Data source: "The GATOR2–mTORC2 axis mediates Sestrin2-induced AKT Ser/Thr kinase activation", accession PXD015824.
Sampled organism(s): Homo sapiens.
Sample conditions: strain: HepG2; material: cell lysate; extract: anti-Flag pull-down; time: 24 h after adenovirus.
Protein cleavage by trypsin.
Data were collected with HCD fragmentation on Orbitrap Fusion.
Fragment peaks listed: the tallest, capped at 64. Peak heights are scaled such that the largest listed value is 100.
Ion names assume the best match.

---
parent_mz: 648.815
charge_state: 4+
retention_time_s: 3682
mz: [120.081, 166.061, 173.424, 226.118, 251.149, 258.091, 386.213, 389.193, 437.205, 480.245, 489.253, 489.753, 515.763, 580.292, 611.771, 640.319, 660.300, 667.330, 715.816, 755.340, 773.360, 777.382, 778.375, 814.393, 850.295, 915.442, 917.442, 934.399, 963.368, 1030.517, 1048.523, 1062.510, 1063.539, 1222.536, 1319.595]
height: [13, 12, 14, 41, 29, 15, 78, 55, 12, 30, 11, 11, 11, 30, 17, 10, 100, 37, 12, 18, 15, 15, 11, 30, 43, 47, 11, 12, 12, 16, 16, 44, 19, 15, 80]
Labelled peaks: 386.213 = y3; 580.292 = y4; 667.330 = y5; 814.393 = y6; 915.442 = y7; 1062.510 = y8; 1222.536 = y9; 611.771 = y9(2+); 1319.595 = y10; 660.300 = y10(2+); 251.149 = b2; 777.382 = b6; 389.193 = b6(2+); 489.253 = b8(2+); 1048.523 = b9; 715.816 = y11-17(2+); 480.245 = b8-18(2+); 1030.517 = b9-18; 515.763 = b9-18(2+); 226.118 = internal PQ; 258.091 = internal PC[Carbamidomethyl]; 120.081 = F immonium; 489.753 = b8(2+) iso1
Candidate sequences:
- LHNFHQLSAPQPC[Carbamidomethyl]FTFSH[Carbamidomethyl]PNR [very likely]
PTMs: carbamidomethylation on C13 and carbamidomethylation on H18
Share of listed intensity explained: 80%
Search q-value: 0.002
Protein match: Protein arginine N-methyltransferase 5 (PRMT5, O14744)
Taxon: Homo sapiens
Measured neutral mass: 2591.231 Da
Order not fixed by the main ion series: L1-H2, N3-Q6, L7-S8, P10-Q11, P19-R21